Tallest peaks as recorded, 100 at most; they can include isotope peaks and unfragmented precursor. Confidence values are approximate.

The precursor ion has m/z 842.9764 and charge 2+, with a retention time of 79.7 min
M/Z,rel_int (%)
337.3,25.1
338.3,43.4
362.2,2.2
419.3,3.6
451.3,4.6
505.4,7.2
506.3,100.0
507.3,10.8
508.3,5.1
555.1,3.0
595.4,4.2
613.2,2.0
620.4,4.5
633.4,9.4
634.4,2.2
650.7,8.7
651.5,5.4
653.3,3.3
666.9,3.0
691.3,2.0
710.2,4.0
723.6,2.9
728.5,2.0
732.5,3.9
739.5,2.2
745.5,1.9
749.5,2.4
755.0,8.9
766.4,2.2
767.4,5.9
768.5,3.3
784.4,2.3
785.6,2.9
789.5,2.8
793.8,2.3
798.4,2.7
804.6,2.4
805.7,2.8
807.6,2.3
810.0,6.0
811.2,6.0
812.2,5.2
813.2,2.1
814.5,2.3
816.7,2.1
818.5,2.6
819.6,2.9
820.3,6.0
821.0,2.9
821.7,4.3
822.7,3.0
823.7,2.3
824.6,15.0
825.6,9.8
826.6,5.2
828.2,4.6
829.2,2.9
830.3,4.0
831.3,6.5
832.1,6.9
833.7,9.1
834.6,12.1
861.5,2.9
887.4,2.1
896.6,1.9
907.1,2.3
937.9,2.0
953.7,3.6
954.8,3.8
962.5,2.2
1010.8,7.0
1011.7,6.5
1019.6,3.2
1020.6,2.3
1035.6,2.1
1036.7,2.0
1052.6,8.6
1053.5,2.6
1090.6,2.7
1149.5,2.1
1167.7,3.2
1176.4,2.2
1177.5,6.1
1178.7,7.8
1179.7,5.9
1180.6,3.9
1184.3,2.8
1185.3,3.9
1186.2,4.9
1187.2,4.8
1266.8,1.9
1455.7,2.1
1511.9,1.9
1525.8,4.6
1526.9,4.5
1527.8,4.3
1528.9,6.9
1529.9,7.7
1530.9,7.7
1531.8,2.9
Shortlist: {"(+304.21)-NVDVETQSGK(+304.21)": 0.90}
Modified residues: a TMTpro tag on the N-terminus and a TMTpro tag on K10; Molecular formula: C59[13C]14H123N15[15N]4O25; Explained intensity: 16%; Cleavages seen: 8 of 9; Protein's organism: Homo sapiens; Precursor neutral mass: 1683.938 Da; Order not shown by the fragments: S8-G9
Peak identities: 824.6 [y5], 825.6 [y5 isotope], 633.4 [b3], 833.7 [parent-H2O++], 1052.6 [y7], 451.3 [y1], 595.4 [y3], 732.5 [b4], 953.7 [y6], 419.3 [b1], 1167.7 [y8], 861.5 [b5], 723.6 [y4], 1090.6 [b7], 1053.5 [y7 isotope], 634.4 [b3 isotope], 962.5 [b6], 1035.6 [y7-NH3]

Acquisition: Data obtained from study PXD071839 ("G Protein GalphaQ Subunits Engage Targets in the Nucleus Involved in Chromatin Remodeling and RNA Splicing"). Taxon: Homo sapiens. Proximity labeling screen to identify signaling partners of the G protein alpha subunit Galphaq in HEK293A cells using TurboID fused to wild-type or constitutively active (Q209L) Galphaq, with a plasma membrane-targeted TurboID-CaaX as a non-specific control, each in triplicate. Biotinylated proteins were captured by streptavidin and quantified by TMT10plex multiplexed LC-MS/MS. Experimental condition: strain: HEK293A; material: cells; extract: streptavidin pulldown of biotinylated proteins; multiplexed conditions: Galphaq(Q209L)-TurboID, Galphaq(wild type)-TurboID, TurboID-CaaX control. The protease here was trypsin. Note that the data were acquired on Orbitrap Fusion with CID fragmentation. Fragments were measured at unit resolution, so match them within 0.5 m/z.